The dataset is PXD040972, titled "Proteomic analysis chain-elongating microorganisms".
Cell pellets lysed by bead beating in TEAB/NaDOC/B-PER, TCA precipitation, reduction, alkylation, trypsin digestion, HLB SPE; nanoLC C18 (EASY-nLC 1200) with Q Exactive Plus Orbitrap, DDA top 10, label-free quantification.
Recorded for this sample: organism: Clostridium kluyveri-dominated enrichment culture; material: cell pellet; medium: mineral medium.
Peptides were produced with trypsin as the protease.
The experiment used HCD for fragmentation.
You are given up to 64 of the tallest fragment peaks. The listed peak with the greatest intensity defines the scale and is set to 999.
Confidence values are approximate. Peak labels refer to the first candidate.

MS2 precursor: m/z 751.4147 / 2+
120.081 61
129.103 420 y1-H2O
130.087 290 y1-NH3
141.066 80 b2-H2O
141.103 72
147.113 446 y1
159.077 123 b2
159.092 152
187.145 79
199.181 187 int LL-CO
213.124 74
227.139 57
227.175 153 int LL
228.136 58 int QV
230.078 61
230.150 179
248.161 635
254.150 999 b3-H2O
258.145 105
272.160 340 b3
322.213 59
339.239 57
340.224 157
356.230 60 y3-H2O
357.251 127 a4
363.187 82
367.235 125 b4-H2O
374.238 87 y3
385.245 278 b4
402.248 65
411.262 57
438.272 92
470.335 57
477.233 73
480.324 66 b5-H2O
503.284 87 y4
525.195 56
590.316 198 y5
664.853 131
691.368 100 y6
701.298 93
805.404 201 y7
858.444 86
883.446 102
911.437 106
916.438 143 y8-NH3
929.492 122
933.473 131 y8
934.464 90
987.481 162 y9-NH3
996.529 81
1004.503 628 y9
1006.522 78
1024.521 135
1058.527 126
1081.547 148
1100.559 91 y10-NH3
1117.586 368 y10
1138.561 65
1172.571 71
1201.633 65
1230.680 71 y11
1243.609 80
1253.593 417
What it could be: {"GTLLLAQNTSEQVK": "99%"}
Mods: none
Calculated mass: 1500.8148 Da
Explained intensity: 59%
Precursor neutral mass: 1500.815 Da
Residues whose order the peaks leave open: G1-T2, Q12-V13